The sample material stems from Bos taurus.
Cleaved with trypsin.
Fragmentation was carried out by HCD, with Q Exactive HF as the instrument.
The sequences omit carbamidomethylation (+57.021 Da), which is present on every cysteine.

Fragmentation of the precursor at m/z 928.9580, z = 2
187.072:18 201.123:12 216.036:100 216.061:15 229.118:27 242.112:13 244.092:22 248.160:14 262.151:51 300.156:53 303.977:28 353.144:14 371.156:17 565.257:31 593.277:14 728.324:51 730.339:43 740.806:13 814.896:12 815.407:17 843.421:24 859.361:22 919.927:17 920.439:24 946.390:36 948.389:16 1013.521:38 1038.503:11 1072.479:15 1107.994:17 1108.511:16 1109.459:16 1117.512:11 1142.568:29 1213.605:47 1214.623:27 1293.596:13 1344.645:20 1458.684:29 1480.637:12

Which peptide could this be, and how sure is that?
VEAVNMAEGIIHDTETK, probability 99%

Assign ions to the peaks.
* 201.12 = a2
* 229.12 = b2
* 248.16 = y2
* 300.16 = b3
* 593.28 = y5
* 730.34 = y6
* 814.90 = y15++
* 843.42 = y7
* 920.44 = precursor-NH3++
* 1013.52 = y9
* 1142.57 = y10
* 1213.61 = y11
* 1344.65 = y12
* 1458.68 = y13

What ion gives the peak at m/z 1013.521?
m/z 1013.521 is y9: the last 9 residues (GIIHDTETK), charge 1+.

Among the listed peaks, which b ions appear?
b2 and b3.

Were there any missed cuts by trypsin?
Missed sites: 0.

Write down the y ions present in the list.
y2, y5, y6, y7, y9, y10, y11, y12, y13 and y15.